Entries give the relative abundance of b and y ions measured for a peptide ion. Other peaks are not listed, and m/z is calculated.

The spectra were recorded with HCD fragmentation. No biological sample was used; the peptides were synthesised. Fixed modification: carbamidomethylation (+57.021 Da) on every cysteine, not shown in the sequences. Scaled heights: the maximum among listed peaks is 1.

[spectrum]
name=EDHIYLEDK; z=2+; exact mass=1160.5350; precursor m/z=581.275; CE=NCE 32
# ProductMz,abundance,ion
1015.437,0.04,b8
917.473,0.05,y7
900.410,0.05,b7
780.414,0.35,y6
771.367,0.14,b6
667.330,0.66,y5
658.283,0.19,b5
516.753,0.16,y8^2
504.266,0.26,y4
495.220,0.32,b4
459.240,0.68,y7^2
391.182,0.24,y3
382.136,0.92,b3
262.140,1.00,y2
245.077,0.04,b2
147.113,0.48,y1

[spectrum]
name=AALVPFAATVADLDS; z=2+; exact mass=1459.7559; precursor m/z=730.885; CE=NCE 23
# ProductMz,abundance,ion
1355.721,0.01,b14
1240.694,0.08,b13
1205.605,0.02,y12
1127.609,0.25,b12
1106.536,0.84,y11
1012.583,0.08,b11
941.545,0.08,b10
862.415,0.03,y9
842.477,0.10,b9
791.378,0.10,y8
741.429,0.20,b8
720.341,0.21,y7
670.392,0.17,b7
619.293,0.11,y6
520.225,0.11,y5
452.287,0.03,b5
449.188,0.08,y4
355.234,0.99,b4
334.161,0.08,y3
256.166,1.00,b3
221.077,0.35,y2
143.081,0.02,b2
106.050,0.04,y1

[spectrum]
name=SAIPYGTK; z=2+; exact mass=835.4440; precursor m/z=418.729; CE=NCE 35
# ProductMz,abundance,ion
749.419,0.01,y7
678.382,0.14,y6
565.298,1.00,y5
468.245,0.30,y4
305.182,0.42,y3
283.153,0.15,y5^2
272.160,0.02,b3
248.160,0.09,y2
159.076,0.29,b2
147.113,0.12,y1

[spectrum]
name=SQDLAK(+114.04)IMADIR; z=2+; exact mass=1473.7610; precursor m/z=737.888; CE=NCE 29
# ProductMz,abundance,ion
1259.678,0.42,y10
1187.573,0.09,b10
1144.651,0.24,y9
1031.567,0.72,y8
1001.508,0.06,b8
960.530,0.62,y7
870.468,0.12,b7
757.384,0.19,b6
718.392,0.72,y6
630.342,0.09,y10^2
605.308,0.51,y5
572.829,0.11,y9^2
516.287,0.08,y8^2
515.246,0.10,b5
480.768,0.05,y7^2
474.267,0.23,y4
444.209,0.14,b4
403.230,0.16,y3
331.125,0.76,b3
288.203,1.00,y2
216.098,0.29,b2
175.119,0.17,y1

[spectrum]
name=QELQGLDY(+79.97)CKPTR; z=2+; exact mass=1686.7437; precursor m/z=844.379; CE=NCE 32
# ProductMz,abundance,ion
1430.650,0.14,y11
1317.566,0.02,y10
1189.507,1.00,y9
1132.486,0.20,y8
1019.402,0.53,y7
904.375,0.39,y6
784.384,0.01,b7
780.350,0.04,y12^2
715.829,0.19,y11^2
669.357,0.01,b6
661.345,0.15,y5
659.286,0.05,y10^2
595.257,0.25,y9^2
566.746,0.05,y8^2
556.273,0.03,b5
510.204,0.03,y7^2
501.314,0.13,y4
499.251,0.02,b4
452.691,0.03,y6^2
373.219,0.66,y3
371.193,0.30,b3
276.167,0.03,y2
258.108,0.38,b2
175.119,0.09,y1

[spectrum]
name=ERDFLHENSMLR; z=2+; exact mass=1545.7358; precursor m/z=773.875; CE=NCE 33
# ProductMz,abundance,ion
1372.631,0.12,b11
1261.599,0.31,y10
1146.572,0.25,y9
999.504,0.19,y8
927.432,0.19,b7
886.420,0.38,y7
798.389,0.12,b6
749.361,0.31,y6
709.354,0.88,y11^2
686.819,0.12,b11^2
661.330,0.06,b5
631.303,0.06,y10^2
630.277,0.12,b10^2
620.318,0.31,y5
564.757,0.31,b9^2
548.246,0.12,b4
521.241,0.06,b8^2
506.276,0.06,y4
464.220,0.06,b7^2
443.714,0.19,y7^2
401.178,0.31,b3
288.203,0.12,y2
286.151,0.25,b2
175.119,1.00,y1